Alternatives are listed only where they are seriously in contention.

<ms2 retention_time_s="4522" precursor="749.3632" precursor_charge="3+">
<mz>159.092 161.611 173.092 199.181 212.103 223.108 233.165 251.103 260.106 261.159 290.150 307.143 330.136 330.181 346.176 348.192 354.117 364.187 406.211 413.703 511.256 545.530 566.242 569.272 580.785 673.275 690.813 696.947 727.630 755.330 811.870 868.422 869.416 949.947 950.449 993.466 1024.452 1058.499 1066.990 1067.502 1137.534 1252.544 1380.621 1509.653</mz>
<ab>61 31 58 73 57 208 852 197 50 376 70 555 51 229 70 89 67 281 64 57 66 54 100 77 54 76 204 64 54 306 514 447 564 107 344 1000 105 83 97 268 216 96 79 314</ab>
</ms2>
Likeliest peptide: IFSYLLEQDLC(cam)RAAC(cam)VC(cam)K (almost certain)
Mods: carbamidomethylation on C11, carbamidomethylation on C15 and carbamidomethylation on C17 | Formula: C97H156N26O29S3 | Calculated mass: 2245.0694 Da | Precursor error: -0.7 ppm | Cleavages seen: 13 of 17 | Source protein: F-box only protein 11 (FBXO11, Q86XK2) | Location: 167-184 | Observed mass: 2245.068 Da
Peaks accounted for: y16++ at 993.466; a2+ at 233.165; y2+ at 307.143; y13++ at 811.870; y14++ at 868.422; b2+ at 261.159; y12+ at 1509.653; y12++ at 755.330; int SYL at 364.187; b3-H2O+ at 330.181; y9+ at 1137.534; int SY-CO at 223.108; y11++ at 690.813; int SY at 251.103; y15++ at 949.947; y8+ at 1024.452; y4+ at 566.242; y17++ at 1066.990; y10+ at 1252.544; b3+ at 348.192; y17-NH3++ at 1058.499; y11+ at 1380.621; y9++ at 569.272; int SYL-H2O at 346.176; b4+ at 511.256; y3+ at 406.211; int C(cam)V at 260.106

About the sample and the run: Organism(s): Homo sapiens. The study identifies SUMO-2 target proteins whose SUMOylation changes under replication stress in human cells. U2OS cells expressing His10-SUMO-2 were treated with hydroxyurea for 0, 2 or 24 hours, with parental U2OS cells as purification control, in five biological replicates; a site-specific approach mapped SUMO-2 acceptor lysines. The sample: strain: U2OS; extract: His10-SUMO-2 conjugate purification (denaturing). Digestion protease: trypsin. The data were collected using HCD fragmentation.